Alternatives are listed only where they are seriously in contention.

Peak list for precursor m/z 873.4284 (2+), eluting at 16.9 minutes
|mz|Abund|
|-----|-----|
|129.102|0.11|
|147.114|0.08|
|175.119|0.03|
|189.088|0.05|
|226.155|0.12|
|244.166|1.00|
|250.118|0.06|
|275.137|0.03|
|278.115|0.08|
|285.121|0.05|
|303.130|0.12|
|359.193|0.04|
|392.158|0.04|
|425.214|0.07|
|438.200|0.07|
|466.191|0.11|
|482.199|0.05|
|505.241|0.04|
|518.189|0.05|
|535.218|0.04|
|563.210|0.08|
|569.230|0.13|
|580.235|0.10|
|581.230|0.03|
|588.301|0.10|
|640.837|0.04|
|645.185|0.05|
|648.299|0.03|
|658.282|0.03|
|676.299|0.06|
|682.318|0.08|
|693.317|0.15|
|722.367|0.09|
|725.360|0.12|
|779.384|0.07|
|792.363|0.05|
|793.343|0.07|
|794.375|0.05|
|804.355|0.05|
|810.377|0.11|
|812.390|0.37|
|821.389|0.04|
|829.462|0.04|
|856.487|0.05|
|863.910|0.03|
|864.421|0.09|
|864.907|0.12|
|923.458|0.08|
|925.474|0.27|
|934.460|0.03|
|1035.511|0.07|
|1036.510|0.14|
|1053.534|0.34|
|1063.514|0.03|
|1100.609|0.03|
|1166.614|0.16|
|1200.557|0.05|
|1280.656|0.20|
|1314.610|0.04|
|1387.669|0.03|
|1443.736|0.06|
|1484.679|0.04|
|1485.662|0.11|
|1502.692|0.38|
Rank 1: STNYNIQISHTQDPK (prob. 0.99)
Modifications: none | Monoisotopic mass: 1744.8380 Da | Mass error: +2.4 ppm | Matched intensity: 83% | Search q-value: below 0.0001 | Protein: LPS-assembly protein LptD central domain-containing protein (Celly_2601, F0R9S3) | Measured neutral mass: 1744.842 Da | Order taken from the database: S1-T2, T11-Q12
Annotation:
y2 244.166
b13 1502.692
y7 812.390
y9 1053.534
y8 925.474
y11 1280.656
y10 1166.614
b6 693.317
y9-NH3 1036.510
b3 303.130
precursor-NH3 2+ 864.907
y2-H2O 226.155
y6 725.360
b13-NH3 1485.662
b4 466.191
y1-H2O 129.102
y5 588.301
b5 580.235
y12 2+ 722.367
precursor-H2O 2+ 864.421
b5-NH3 563.210
int. NY 278.115
y1 147.114
y9-H2O 1035.511
y13 2+ 779.384
a4 438.200
b6-NH3 676.299
int. NY-CO 250.118
y12 1443.736
y7-H2O 794.375
b3-H2O 285.121
b7-NH3 804.355
b2 189.088
int. HTQD 482.199
b13-H2O 1484.679
int. NYN 392.158
b7 821.389
y11 2+ 640.837
int. NYNI 505.241
y3 359.193
b8 934.460
a3 275.137
b12 1387.669

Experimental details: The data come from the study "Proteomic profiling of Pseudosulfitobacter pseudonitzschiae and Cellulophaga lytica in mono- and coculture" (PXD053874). Organisms in this study: Cellulophaga lytica and Pseudosulfitobacter pseudonitzschiae. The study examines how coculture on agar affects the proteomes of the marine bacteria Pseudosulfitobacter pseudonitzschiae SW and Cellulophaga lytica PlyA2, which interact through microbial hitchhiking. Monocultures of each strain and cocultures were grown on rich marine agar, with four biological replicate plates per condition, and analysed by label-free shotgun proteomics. Conditions of this sample: material: cells from agar colonies; medium: RMAR agar (1.2% agar). The peptides result from digestion with trypsin. MS instrument: Orbitrap Exploris 480 | fragmentation: HCD.